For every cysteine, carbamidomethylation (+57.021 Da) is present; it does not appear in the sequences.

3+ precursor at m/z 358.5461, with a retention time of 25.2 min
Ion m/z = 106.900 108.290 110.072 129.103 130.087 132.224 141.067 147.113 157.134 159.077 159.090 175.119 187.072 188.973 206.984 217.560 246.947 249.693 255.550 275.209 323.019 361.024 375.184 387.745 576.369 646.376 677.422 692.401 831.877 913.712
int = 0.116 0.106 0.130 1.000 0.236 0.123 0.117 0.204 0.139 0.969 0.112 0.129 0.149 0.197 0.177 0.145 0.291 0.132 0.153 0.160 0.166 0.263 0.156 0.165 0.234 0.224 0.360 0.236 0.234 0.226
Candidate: DALPTSTIKK
Confidence: 70%
Runners-up: DAIPTSTIKK (25%)
I/L variants: identical fragment masses.
Measured neutral mass: 1072.616 Da
Assigned peaks, assuming the first: y1 147.11; y2 275.21; y5 576.37; y6 677.42; y7^2 387.75; b2 187.07; y1-H2O 129.10; y1-NH3 130.09; a2 159.08

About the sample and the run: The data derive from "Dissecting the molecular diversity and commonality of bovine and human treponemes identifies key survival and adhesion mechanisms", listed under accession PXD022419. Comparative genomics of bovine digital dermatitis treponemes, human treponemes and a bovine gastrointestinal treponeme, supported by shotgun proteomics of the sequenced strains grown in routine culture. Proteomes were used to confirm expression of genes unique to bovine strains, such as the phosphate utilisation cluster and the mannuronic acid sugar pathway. Experimental condition: material: cell pellet. Protein cleavage by trypsin. Spectrometer: Q Exactive.